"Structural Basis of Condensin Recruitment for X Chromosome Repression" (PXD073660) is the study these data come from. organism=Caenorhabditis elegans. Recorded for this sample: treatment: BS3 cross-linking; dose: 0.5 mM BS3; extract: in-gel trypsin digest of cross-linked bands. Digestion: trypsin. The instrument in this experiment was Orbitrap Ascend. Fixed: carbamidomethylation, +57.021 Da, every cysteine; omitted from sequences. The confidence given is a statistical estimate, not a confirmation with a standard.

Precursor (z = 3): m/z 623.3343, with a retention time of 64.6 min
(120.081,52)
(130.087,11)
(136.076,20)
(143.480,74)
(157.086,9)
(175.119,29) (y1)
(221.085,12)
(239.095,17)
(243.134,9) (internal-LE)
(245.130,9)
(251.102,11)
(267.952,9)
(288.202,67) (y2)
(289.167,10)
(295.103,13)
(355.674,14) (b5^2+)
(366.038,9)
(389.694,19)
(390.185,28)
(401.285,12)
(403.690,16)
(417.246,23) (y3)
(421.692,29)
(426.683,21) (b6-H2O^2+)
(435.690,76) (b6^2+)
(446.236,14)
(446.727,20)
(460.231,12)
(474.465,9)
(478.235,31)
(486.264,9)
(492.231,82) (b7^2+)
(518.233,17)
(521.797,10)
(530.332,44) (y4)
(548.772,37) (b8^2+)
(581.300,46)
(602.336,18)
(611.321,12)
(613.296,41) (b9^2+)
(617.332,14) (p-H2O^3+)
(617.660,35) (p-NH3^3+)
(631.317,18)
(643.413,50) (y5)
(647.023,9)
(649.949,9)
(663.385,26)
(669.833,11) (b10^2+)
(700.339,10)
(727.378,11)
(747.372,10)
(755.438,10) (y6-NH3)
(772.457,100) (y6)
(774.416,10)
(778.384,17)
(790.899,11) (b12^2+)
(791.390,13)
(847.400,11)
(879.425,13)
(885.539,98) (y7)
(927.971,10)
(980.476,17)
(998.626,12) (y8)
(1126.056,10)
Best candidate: (ac)-HRM(ox)INCLLELLELR
Probability correct: 50%
Next best: something else [50%]
Measured neutral mass: 1866.981 Da